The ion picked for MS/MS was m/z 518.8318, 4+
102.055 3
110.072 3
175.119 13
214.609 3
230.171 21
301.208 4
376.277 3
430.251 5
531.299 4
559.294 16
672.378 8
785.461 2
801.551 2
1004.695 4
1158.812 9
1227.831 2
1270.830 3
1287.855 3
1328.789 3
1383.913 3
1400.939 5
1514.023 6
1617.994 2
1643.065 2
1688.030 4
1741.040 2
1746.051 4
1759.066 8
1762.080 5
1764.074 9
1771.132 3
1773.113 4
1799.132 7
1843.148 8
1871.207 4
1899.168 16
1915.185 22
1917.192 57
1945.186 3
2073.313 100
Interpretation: [+229.1629]-AEEILEK[+229.1629]GLK[+229.1629]VR (99%)
Mods: a TMT 6/10/11-plex tag on the N-terminus, a TMT 6/10/11-plex tag on K7 and a TMT 6/10/11-plex tag on K10
Formula: C85[13C]12H169N20[15N]3O25
Bond coverage: 10 of 11
Source protein: Large ribosomal subunit protein uL5 (RPL11, P62913)
Species: Homo sapiens
Ion assignments:
m/z 102.055: imm. E
m/z 175.119: y1
m/z 230.171: intact tag
m/z 301.208: b1
m/z 430.251: b2
m/z 531.299: a3
m/z 559.294: b3
m/z 672.378: b4
m/z 785.461: b5
m/z 801.551: y5
m/z 1158.812: y6
m/z 1270.830: y7-NH3
m/z 1287.855: y7
m/z 1328.789: b8
m/z 1383.913: y8-NH3
m/z 1400.939: y8
m/z 1514.023: y9
m/z 1643.065: y10
m/z 1771.132: a10
m/z 1799.132: b10

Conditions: Sample source (organism): Homo sapiens. Sample details: strain: iPSC line with NKX2-1 GFP and SFTPC tdTomato reporters; material: iPSC-derived alveolar epithelial type 2 cells; genotype: doxycycline-inducible KRAS G12D in AAVS1; extract: whole proteome; tmt mix: doxycycline vs vehicle. The sample was digested using trypsin. Mass spectrometer used: Q Exactive HF-X. The peak lists were processed by MaxQuant, which moves fragments of known charge to their 1+ m/z.